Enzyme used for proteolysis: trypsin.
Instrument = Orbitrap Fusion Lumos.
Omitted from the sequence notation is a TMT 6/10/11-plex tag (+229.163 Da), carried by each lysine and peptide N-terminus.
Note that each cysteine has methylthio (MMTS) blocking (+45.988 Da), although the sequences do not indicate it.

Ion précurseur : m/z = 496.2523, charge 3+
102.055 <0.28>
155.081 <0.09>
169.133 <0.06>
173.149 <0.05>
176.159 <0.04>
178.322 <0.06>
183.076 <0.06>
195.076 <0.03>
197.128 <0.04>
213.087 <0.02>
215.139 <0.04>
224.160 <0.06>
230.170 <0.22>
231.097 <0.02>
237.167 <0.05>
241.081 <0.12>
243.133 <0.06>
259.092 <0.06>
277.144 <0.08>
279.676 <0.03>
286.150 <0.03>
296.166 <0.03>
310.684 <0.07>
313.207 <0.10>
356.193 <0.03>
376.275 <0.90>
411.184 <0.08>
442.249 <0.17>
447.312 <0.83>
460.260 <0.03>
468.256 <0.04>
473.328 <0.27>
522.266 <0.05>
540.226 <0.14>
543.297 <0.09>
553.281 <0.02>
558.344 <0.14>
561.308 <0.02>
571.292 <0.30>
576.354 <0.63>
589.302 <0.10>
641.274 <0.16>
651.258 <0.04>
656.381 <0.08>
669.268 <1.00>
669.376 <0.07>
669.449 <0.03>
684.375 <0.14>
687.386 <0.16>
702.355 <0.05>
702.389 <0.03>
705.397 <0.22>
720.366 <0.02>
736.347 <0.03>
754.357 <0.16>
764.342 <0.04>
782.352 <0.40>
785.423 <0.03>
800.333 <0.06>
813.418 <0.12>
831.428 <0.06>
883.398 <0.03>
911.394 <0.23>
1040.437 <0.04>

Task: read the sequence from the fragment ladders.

Since the precursor at m/z 496.2523 has charge 3+, its neutral mass is 1485.735 Da.

y series (read from the C-terminus; start 19.018, water plus a proton):
y1 376.275: +357.257 = K(+229.16)
y2 447.312: +71.037 = A
y3 576.354: +129.042 = E
y4 705.397: +129.043 = E
Remaining mass between the last y ion and MH+: 781.35 = a gap, left open

b ladder (N-terminus first), start = proton (1.007):
b1 411.184: +410.177 = T(+79.97) with the terminal +229.16
b2 540.226: +129.042 = E
b3 669.268: +129.042 = E
b4 782.352: +113.084 = L/I
b5 911.394: +129.042 = E
b6 1040.437: +129.043 = E
Gap between the last b ion and the whole peptide (MH+, less water): 428.29 = perhaps A + K(+229.16) (order unknown)

T(ph)EELEEAK matches; calculated mass 1485.737 Da. Caveat: nothing in these steps tells L from I.

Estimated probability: 0.99
Peak labels:
* 376.28 = y1
* 447.31 = y2
* 224.16 = y2²⁺
* 576.35 = y3
* 705.40 = y4
* 411.18 = b1
* 540.23 = b2
* 669.27 = b3
* 782.35 = b4
* 911.39 = b5
* 1040.44 = b6
* 558.34 = y3-H2O
* 279.68 = y3-H2O²⁺
* 687.39 = y4-H2O
* 442.25 = b2-H3PO4
* 571.29 = b3-H3PO4
* 651.26 = b3-H2O
* 684.38 = b4-H3PO4
* 764.34 = b4-H2O
* 813.42 = b5-H3PO4
* 641.27 = a3
* 754.36 = a4
* 883.40 = a5
* 215.14 = int EL-CO
* 231.10 = int EE-CO
* 241.08 = int EE-H2O
* 243.13 = int EL
* 259.09 = int EE
* 102.06 = immonium E
* 230.17 = whole tag